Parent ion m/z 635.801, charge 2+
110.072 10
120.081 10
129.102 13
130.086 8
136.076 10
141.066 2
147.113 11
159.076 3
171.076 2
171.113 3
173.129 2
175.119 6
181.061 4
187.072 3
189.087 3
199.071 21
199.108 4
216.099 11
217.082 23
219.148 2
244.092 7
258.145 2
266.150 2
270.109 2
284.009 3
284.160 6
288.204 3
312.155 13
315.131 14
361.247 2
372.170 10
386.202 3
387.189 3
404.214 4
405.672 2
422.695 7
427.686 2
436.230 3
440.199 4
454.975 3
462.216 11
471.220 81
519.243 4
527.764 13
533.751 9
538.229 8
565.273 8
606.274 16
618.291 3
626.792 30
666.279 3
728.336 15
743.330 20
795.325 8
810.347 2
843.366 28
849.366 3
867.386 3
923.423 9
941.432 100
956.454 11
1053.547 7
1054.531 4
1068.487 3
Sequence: ESIPTHSDQEK [0.99]
Mods: none; Intensity explained: 70%; Source protein: AT-rich interactive domain-containing protein 4B (ARID4B, Q4LE39); Measured neutral mass: 1269.587 Da; Order not shown by the fragments: E1-S2, Q9-E10
Identified fragments: 147.113 [y1] | 404.214 [y3] | 519.243 [y4] | 606.274 [y5] | 743.330 [y6] | 372.170 [y6^2] | 422.695 [y7^2] | 941.432 [y8] | 471.220 [y8^2] | 527.764 [y9^2] | 217.082 [b2] | 867.386 [b8] | 129.102 [y1-H2O] | 130.086 [y1-NH3] | 258.145 [y2-H2O] | 386.202 [y3-H2O] | 387.189 [y3-NH3] | 923.423 [y8-H2O] | 462.216 [y8-H2O^2] | 199.071 [b2-H2O] | 312.155 [b3-H2O] | 189.087 [a2] | 626.792 [precursor-H2O^2] | 171.113 [int. PT-CO] | 199.108 [int. PT] | 216.099 [int. DQ-CO] | 244.092 [int. DQ] | 538.229 [int. PTHSD] | 110.072 [immonium H]

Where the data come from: Sample organism: Homo sapiens. Acquired with HCD fragmentation.